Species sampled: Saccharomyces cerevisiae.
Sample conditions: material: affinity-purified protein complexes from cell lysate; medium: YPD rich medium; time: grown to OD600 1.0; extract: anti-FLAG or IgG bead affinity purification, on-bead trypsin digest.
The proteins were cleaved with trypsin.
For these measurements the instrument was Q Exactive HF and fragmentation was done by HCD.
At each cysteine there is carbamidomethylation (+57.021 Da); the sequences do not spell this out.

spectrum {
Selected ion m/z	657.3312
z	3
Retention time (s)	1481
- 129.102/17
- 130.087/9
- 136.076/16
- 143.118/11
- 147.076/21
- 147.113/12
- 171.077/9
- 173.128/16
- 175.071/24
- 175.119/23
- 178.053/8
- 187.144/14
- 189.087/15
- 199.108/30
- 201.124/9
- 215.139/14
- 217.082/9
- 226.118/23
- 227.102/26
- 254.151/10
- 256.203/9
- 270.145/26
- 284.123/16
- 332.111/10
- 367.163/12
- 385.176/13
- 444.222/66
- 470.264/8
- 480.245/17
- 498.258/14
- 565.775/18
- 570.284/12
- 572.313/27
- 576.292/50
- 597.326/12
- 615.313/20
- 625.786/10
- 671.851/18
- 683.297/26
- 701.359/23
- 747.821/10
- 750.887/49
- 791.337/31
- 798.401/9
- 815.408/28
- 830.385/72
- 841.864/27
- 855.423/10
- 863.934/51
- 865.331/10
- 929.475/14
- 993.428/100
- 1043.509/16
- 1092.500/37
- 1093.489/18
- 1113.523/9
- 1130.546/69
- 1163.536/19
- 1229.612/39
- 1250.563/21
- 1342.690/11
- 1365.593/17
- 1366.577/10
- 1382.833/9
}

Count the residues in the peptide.
It contains 19 residues.

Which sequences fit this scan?
GSVPEGTIVSNVEEKPGDR
Estimated probability: 0.99

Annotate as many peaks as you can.
175.119  y1
444.222  y4
572.313  y5
701.359  y6
929.475  y8
1043.509  y9
1130.546  y10
565.775  y10++
1229.612  y11
615.313  y11++
1342.690  y12
671.851  y12++
750.887  y14++
815.408  y15++
863.934  y16++
576.292  y16+++
1113.523  y10-NH3
855.423  y16-NH3++
226.118  b3-H2O
187.144  TI-CO internal
199.108  PE-CO internal
215.139  TI internal
227.102  PE internal
284.123  PEG internal
498.258  PEGTI internal
597.326  PEGTIV internal